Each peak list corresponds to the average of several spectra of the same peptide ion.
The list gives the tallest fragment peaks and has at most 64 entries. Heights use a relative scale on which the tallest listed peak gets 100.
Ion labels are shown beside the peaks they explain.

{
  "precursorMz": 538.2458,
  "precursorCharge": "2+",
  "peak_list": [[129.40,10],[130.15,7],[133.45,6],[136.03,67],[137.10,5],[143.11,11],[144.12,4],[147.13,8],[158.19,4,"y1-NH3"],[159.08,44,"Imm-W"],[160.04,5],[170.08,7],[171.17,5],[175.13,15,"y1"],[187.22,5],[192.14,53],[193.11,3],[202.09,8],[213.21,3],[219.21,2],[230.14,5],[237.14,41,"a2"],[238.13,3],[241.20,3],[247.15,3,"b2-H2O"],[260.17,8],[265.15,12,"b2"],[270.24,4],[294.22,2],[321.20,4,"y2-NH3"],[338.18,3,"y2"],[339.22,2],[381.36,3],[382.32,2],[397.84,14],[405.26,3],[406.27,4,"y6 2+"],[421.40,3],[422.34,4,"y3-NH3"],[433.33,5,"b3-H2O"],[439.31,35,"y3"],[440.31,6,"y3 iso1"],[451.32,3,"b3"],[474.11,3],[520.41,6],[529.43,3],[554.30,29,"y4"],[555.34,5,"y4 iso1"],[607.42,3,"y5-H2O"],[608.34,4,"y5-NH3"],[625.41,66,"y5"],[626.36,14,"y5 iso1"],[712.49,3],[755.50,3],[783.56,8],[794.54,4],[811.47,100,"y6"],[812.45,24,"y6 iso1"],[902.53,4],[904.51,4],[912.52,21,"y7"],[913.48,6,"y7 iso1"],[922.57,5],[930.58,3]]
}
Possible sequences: {"YTWADTYR": 0.99}
Formula: C50H66N12O15 | Monoisotopic mass: 1074.4771 Da | Share of listed intensity explained: 60% | Residues whose order the peaks leave open: none

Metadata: The sample material stems from Zea mays. Fragmentation used: HCD. Fragment masses are of low resolution, good to about 0.5 m/z.